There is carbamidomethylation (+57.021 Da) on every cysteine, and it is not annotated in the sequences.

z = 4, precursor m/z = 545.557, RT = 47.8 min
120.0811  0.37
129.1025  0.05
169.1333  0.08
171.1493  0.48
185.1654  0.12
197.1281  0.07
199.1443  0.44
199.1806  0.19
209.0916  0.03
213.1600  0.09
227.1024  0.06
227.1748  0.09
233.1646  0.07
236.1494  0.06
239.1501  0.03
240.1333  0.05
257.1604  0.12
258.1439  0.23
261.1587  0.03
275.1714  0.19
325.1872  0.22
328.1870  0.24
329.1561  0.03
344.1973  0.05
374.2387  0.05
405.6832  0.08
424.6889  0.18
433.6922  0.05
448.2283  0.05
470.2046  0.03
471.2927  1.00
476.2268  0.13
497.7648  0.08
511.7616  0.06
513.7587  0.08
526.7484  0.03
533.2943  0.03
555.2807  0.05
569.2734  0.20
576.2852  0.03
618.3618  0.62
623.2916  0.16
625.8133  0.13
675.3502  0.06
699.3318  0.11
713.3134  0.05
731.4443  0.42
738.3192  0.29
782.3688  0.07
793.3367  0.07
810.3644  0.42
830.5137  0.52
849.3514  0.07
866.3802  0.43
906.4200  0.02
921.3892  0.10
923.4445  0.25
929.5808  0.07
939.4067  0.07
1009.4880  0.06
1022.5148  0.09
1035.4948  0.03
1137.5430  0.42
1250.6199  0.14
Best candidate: VVEPPEKDDQLVVLFPVQK [confident, 99%]
Modified residues: none
Calculated mass: 2178.1936 Da
Intensity explained: 66%
Taxon: Homo sapiens
Neutral mass: 2178.199 Da
Stretches of unproven order: P4-D9, Q18-K19
Labelled peaks:
120.0811  0.37 [imm(F)]
129.1025  0.05 [y(1)-H2O]
169.1333  0.08 [PV-CO internal]
171.1493  0.48 [a(2)]
185.1654  0.12 [LV-CO internal]
197.1281  0.07 [PV internal]
199.1443  0.44 [b(2)]
199.1806  0.19 [?]
209.0916  0.03 [EP-H2O internal]
213.1600  0.09 [LV internal]
227.1024  0.06 [EP internal]
227.1748  0.09 [?]
233.1646  0.07 [LF-CO internal]
236.1494  0.06 [y(4)²⁺]
239.1501  0.03 [?]
240.1333  0.05 [?]
257.1604  0.12 [y(2)-H2O]
258.1439  0.23 [y(2)-NH3]
261.1587  0.03 [LF internal]
275.1714  0.19 [y(2)]
325.1872  0.22 [PVQ internal]
328.1870  0.24 [b(3)]
329.1561  0.03 [?]
344.1973  0.05 [FPV internal]
374.2387  0.05 [y(3)]
405.6832  0.08 [?]
424.6889  0.18 [?]
433.6922  0.05 [?]
448.2283  0.05 [?]
470.2046  0.03 [?]
471.2927  1.00 [y(4)]
476.2268  0.13 [?]
497.7648  0.08 [?]
511.7616  0.06 [?]
513.7587  0.08 [?]
526.7484  0.03 [?]
533.2943  0.03 [?]
555.2807  0.05 [?]
569.2734  0.20 [b(10)²⁺]
576.2852  0.03 [?]
618.3618  0.62 [y(5)]
623.2916  0.16 [?]
625.8133  0.13 [b(11)²⁺]
675.3502  0.06 [b(12)²⁺]
699.3318  0.11 [?]
713.3134  0.05 [PEKDDQ internal]
731.4443  0.42 [y(6)]
738.3192  0.29 [?]
782.3688  0.07 [?]
793.3367  0.07 [?]
810.3644  0.42 [?]
830.5137  0.52 [y(7)]
849.3514  0.07 [?]
866.3802  0.43 [?]
906.4200  0.02 [?]
921.3892  0.10 [?]
923.4445  0.25 [?]
929.5808  0.07 [y(8)]
939.4067  0.07 [?]
1009.4880  0.06 [b(9)]
1022.5148  0.09 [?]
1035.4948  0.03 [?]
1137.5430  0.42 [b(10)]
1250.6199  0.14 [b(11)]

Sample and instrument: Sample species: Homo sapiens. The peptides come from proteins digested with trypsin. Fragmentation mode: HCD.